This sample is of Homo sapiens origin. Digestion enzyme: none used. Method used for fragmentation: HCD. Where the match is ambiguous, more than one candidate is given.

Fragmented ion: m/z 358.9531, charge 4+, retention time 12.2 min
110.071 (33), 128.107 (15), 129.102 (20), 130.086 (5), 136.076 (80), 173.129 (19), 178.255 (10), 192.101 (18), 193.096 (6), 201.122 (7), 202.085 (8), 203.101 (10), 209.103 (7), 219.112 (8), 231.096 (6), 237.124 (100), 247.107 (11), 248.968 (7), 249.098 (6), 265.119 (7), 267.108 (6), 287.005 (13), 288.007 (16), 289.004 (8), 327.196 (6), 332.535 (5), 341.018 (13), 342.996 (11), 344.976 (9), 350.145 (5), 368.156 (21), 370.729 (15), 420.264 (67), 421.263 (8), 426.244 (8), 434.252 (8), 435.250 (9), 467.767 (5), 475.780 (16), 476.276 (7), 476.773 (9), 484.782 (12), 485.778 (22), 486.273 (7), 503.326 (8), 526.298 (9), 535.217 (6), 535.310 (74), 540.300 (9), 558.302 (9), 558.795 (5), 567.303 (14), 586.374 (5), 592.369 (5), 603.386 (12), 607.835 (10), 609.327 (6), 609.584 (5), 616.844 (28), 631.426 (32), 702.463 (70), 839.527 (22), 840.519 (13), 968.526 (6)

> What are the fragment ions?
y4 (503.326), y5 (631.426), y6 (702.463), y7 (839.527), y7++ (420.264), y8++ (484.782), y9++ (535.310), y10++ (616.844), b2 (201.122), b10++ (607.835), y8-H2O++ (475.780), y8-NH3++ (476.276), y9-H2O++ (526.298), a2 (173.129), int. TE-CO (203.101), int. HA (209.103), int. TE (231.096), int. TY-CO (237.124), int. TY-H2O (247.107), int. EH-H2O (249.098), int. TY (265.119), int. EH (267.108), int. TEH-H2O (350.145), int. TEH (368.156), imm(H) (110.071), imm(Y) (136.076)

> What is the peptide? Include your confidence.
VTYTEHAKRKTV, very high

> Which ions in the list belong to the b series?
b2 and b10.